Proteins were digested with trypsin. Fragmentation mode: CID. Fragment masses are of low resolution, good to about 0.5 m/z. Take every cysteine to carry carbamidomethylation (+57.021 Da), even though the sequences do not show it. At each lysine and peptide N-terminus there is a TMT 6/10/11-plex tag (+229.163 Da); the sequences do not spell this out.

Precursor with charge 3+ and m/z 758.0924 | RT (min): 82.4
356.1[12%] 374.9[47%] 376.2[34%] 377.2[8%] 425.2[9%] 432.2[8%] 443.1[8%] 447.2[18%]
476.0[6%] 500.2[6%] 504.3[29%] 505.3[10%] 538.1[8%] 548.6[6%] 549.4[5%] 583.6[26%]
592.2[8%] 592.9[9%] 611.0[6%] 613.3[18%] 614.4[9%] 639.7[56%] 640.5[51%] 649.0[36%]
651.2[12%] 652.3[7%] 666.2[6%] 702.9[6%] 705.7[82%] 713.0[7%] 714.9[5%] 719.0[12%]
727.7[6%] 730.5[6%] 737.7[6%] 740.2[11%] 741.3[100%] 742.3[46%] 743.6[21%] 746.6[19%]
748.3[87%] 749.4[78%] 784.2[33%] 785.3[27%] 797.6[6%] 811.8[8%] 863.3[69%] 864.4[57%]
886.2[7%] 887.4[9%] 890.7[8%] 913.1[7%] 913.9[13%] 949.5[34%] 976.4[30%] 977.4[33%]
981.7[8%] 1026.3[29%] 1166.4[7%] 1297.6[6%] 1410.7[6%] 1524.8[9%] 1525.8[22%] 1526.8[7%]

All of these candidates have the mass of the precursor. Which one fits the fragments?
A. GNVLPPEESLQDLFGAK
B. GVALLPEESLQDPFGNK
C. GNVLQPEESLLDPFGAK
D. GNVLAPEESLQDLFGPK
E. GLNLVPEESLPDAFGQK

(C)
Matched b and y ions stand at 7 for A, 2 for B, 14 for C, 5 for D and 2 for E.

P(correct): 0.99
Ion assignments: 374.9 is y5 2+ | 376.2 is y1 | 377.2 is y1 iso1 | 432.2 is y6 2+ | 447.2 is y2 | 500.2 is b3 | 504.3 is y3 | 505.3 is y3 iso1 | 548.6 is b8 2+ | 592.2 is b9 2+ | 613.3 is b4 | 614.4 is b4 iso1 | 639.7 is b10-H2O 2+ | 649.0 is b10 2+ | 651.2 is y4 | 652.3 is y4 iso1 | 705.7 is b11 2+ | 741.3 is b5 | 742.3 is b5 iso1 | 748.3 is y5 | 811.8 is b13 2+ | 863.3 is y6 | 887.4 is y14 2+ | 913.9 is b15 2+ | 949.5 is b16 2+ or b7-H2O | 976.4 is y7 | 1166.4 is b9-NH3 | 1524.8 is b12